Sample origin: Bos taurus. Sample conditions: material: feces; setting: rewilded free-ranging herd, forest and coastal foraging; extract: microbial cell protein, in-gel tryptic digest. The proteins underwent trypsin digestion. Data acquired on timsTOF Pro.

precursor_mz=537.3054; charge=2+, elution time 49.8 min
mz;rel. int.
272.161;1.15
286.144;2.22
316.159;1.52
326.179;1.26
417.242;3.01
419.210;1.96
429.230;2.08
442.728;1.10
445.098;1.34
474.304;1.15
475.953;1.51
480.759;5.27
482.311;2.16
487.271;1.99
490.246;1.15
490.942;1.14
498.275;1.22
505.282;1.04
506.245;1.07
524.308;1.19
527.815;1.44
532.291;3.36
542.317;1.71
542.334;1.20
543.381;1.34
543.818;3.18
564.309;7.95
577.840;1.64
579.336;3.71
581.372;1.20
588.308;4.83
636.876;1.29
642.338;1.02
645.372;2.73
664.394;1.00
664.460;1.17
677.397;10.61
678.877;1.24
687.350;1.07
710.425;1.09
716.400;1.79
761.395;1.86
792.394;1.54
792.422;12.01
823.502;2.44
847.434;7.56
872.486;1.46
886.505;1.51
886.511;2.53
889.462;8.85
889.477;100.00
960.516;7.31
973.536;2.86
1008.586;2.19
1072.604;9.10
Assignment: LLSDLLPM[+15.9949]R
Confidence: good, 90%
Other possibilities: none in contention
Modified residues: oxidation on M8 | Chemical formula: C47H84N12O14S | Monoisotopic mass: 1072.5951 Da | Matched intensity: 14% | Bonds covered: 5 of 8 | Protein: Broad substrate specificity ATP-binding cassette transporter ABCG2 (ABCG2, Q4GZT4) | Species: Bos taurus | Precursor neutral mass: 1072.596 Da | Residues whose order the peaks leave open: S3-D4, P7-R9
Identified fragments:
y7	847.434
y8	960.516
y8++	480.759
y4	532.291
y5	645.372
b4	429.230
y3	419.210
b5	542.317
y5-CH4SO	581.372
b5-H2O	524.308